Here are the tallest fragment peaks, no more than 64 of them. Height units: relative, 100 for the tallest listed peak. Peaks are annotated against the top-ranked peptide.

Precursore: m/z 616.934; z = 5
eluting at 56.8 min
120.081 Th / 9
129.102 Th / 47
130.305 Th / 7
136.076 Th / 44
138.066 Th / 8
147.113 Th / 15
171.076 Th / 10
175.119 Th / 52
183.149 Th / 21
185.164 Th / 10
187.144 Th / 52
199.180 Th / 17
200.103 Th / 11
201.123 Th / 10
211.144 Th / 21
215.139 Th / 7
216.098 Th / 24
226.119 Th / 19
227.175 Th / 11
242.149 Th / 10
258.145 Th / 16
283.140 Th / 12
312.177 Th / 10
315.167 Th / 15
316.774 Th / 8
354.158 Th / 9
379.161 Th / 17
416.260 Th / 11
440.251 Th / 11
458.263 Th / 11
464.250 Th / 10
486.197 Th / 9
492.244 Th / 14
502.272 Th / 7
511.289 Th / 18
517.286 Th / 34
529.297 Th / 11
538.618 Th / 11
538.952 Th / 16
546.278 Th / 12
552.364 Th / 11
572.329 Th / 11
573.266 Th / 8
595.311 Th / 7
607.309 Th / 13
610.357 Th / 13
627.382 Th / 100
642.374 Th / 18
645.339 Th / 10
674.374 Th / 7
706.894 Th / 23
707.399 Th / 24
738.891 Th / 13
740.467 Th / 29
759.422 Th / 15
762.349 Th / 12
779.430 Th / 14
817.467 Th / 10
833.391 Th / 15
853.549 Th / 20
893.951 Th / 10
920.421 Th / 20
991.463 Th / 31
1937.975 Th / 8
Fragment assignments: {"y1": 175.119, "y2": 312.177, "y4": 546.278, "y6": 762.349, "y7": 833.391, "y8": 920.421, "y9": 991.463, "y16^2+": 893.951, "b2": 215.139, "b5": 458.263, "b6": 529.297, "b5-18": 440.251, "b6-18": 511.289, "b7-18": 610.357, "a2": 187.144, "internal SGA": 216.098, "internal AAV": 242.149, "internal AVS": 258.145, "internal TAAA": 315.167, "Imm-Y": 136.076}
Peptide: TLTAAAVSGAQPILSKLEPQIASASEYAHR (90%)
Elemental formula: C135H222N38O44
Theoretical neutral mass: 3079.6302 Da
Matched intensity: 35%
Bonds covered: 11 of 29
Protein match: Perilipin-3 (PLIN3, O60664)
Measured neutral mass: 3079.634 Da
Residues the ladder does not order: T1-L2, T3-A5, V7-L14, S15-I21, S25-E26, Y27-A28

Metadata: Material from Homo sapiens was analysed. For digestion, trypsin was used. Ion dissociation was performed by HCD.